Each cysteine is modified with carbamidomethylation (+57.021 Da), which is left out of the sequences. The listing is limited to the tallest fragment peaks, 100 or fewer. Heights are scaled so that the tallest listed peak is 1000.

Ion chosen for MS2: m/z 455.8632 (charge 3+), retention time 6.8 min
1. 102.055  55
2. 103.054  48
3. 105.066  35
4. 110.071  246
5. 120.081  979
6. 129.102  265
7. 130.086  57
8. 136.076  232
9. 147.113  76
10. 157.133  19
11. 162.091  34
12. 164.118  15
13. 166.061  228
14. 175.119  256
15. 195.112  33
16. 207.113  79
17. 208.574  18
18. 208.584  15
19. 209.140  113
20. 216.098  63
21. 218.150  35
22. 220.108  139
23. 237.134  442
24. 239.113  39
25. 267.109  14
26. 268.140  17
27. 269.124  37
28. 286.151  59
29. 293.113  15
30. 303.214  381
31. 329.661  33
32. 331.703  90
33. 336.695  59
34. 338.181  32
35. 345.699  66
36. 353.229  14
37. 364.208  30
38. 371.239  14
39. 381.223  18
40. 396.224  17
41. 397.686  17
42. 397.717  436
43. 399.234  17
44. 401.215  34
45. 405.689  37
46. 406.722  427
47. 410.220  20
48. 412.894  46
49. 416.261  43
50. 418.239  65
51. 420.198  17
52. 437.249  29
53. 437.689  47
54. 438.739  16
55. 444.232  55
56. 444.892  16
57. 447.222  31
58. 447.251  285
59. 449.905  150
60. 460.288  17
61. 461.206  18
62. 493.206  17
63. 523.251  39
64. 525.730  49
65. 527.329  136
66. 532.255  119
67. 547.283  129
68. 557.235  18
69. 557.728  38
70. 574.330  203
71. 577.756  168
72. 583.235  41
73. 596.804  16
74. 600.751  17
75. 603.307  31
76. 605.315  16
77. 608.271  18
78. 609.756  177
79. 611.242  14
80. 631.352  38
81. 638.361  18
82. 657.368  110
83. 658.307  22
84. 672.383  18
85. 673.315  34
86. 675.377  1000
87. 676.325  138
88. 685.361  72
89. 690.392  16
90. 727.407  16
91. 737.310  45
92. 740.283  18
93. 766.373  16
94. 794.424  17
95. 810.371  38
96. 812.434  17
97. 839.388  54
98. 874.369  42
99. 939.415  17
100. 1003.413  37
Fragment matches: immonium E (102.055) | immonium H (110.071) | immonium F (120.081) | y1-H2O (129.102) | y1-NH3 (130.086) | y1 (147.113) | a2 (207.113) | y2 (218.150) | y7-CH4SO++ (405.689) | y7++ (437.689) | y8-H2O++ (493.206) | y9-H2O++ (557.235) | y9-NH3++ (557.728) | y10-CH4SO++ (577.756) | y10-H2O++ (600.751) | y5 (608.271) | y10++ (609.756) | y6-CH4SO (673.315) | y6 (737.310) | y7-CH4SO (810.371) | y7 (874.369) | y8-CH4SO (939.415) | y8 (1003.413)
Match: FSQEHEEM(+15.99)NAK
Probability: 99%
Calculated monoisotopic mass: 1364.5667 Da
Share of listed intensity explained: 27%
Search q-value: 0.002
Protein match: Filamin-A-interacting protein 1 (FILIP1, Q7Z7B0)
Organism: Homo sapiens
Measured neutral mass: 1364.568 Da
Order not fixed by the main ion series: S2-Q3, E7-N9

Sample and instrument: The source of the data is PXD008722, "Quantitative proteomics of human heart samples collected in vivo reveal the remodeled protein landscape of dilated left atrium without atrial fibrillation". Species: Homo sapiens. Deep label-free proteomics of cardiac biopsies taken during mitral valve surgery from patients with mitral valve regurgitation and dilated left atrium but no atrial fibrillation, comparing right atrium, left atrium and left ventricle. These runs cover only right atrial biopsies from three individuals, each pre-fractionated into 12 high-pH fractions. The proteins were cleaved with trypsin. MS/MS on Q Exactive, fragmentation by HCD.